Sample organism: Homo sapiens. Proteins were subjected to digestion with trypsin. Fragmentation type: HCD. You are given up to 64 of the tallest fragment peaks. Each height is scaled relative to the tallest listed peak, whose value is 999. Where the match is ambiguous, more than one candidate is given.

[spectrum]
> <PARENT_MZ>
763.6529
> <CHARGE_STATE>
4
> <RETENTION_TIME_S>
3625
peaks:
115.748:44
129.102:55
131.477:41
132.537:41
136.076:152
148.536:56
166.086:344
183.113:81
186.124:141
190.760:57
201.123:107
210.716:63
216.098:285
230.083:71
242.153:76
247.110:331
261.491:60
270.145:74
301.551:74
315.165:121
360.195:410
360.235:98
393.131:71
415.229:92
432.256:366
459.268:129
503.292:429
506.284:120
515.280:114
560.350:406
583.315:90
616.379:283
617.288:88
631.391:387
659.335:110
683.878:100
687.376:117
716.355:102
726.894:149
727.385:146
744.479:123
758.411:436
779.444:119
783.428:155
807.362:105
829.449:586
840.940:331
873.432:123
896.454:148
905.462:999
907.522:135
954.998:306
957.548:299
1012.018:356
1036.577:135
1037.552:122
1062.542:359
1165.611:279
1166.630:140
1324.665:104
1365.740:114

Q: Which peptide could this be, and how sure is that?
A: VM[Oxidation]LVIDAAVTNVEDLSSLEEYLASLGRK (prob. 0.99)

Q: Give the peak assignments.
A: 905.462 y16++, 829.449 b8, 758.411 b7, 360.195 b3, 560.350 y5, 631.391 y6, 1062.542 y19++, 1012.018 y18++, 840.940 y15++, 247.110 b2, 954.998 y17++, 216.098 int TN, 1165.611 y10, 783.428 y14++, 136.076 imm Y, 726.894 y13++, 896.454 y16-H2O++, 1036.577 y9, 907.522 y8, 459.268 b4, 744.479 y7, 315.165 int VTN, 687.376 b6, 1365.740 y12, 201.123 int VT, 360.235 y3, 583.315 y10++, 183.113 b2-CH4SO, 129.102 y1-H2O

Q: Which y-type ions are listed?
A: y3, y5, y6, y7, y8, y9, y10, y12, y13, y14, y15, y16, y17, y18 and y19.